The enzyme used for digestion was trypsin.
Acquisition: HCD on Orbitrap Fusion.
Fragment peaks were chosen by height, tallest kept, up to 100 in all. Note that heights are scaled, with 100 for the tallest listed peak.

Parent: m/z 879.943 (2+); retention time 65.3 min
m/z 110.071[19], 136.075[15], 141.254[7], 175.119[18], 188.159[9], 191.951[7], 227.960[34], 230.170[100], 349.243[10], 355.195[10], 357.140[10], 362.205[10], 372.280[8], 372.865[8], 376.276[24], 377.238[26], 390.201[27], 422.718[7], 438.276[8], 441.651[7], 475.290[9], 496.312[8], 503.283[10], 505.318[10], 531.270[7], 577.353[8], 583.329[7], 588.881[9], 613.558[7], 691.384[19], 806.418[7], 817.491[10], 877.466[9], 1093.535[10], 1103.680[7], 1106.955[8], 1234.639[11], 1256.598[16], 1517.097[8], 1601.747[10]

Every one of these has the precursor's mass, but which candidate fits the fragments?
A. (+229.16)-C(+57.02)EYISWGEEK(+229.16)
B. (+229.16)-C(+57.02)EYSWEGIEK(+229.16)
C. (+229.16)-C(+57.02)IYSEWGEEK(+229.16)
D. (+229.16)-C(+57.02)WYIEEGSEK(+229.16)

Answer: C
Matching b and y ions: 5 for A, 3 for B, 8 for C and 3 for D.

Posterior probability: 99%
Identified fragments:
* 230.170 = tag ion
* 390.201 = b1
* 376.276 = y1
* 691.384 = y4
* 1256.598 = y8
* 136.075 = imm Y
* 505.318 = y2
* 503.283 = b2
* 362.205 = a1
* 1093.535 = y7
* 475.290 = a2
* 877.466 = y5